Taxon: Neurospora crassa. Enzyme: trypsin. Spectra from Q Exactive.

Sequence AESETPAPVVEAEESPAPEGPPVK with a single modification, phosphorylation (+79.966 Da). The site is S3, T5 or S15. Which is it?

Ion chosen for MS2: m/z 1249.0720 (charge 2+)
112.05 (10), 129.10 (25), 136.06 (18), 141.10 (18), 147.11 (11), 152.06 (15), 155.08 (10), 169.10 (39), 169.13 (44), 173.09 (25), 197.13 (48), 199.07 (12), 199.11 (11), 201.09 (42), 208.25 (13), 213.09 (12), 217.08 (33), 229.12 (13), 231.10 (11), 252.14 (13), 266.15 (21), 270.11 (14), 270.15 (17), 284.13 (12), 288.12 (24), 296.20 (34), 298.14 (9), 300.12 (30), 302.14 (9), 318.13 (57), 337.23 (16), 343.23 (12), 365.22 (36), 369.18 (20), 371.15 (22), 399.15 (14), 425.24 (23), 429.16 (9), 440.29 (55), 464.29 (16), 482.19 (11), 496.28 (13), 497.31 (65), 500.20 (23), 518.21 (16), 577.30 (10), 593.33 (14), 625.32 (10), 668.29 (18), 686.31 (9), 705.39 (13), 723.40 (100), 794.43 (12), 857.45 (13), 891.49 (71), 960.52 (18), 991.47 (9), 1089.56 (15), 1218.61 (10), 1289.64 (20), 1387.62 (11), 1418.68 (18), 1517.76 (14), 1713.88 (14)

S15 accounts for b5 at 518.21, b7 at 686.31 and y13 at 1387.62, which T5 cannot do. b3 at 288.12, b5 at 518.21 and y13 at 1387.62: consistent with S15, not with S3. The site of modification is S15; the peptide is AESETPAPVVEAEES[+79.9663]PAPEGPPVK.

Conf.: 0.99
Identified fragments:
723.40 → y7
891.49 → y9
497.31 → y5
318.13 → int. SET
440.29 → y4
197.13 → int. PV
169.13 → int. PV-CO
201.09 → b2
169.10 → int. PA
365.22 → int. PAPV
296.20 → int. PVV
217.08 → int. ES
300.12 → int. SET-H2O
129.10 → y1-H2O
173.09 → a2
288.12 → b3
425.24 → int. PVVE
500.20 → b5-H2O
266.15 → int. PAP
1289.64 → y13-H3PO4
1418.68 → y14-H3PO4
668.29 → b7-H2O
960.52 → y10-H3PO4
141.10 → int. PA-CO
270.15 → int. TPA
464.29 → int. PAPVV
518.21 → b5
1089.56 → y11-H3PO4
270.11 → b3-H2O
1713.88 → y17-H3PO4
1517.76 → y15-H3PO4
593.33 → int. PAPVVE
857.45 → y17-H3PO4++
229.12 → int. VE
496.28 → int. PVVEA
705.39 → y7-H2O
252.14 → int. GPP
199.07 → int. ES-H2O
284.13 → int. PEG
213.09 → int. ET-H2O
343.23 → y3
231.10 → int. ET
199.11 → int. TP
1387.62 → y13
147.11 → y1
577.30 → int. PEGPPV
1218.61 → y12-H3PO4
155.08 → int. GP
625.32 → int. PVVEAE
298.14 → int. APE
686.31 → b7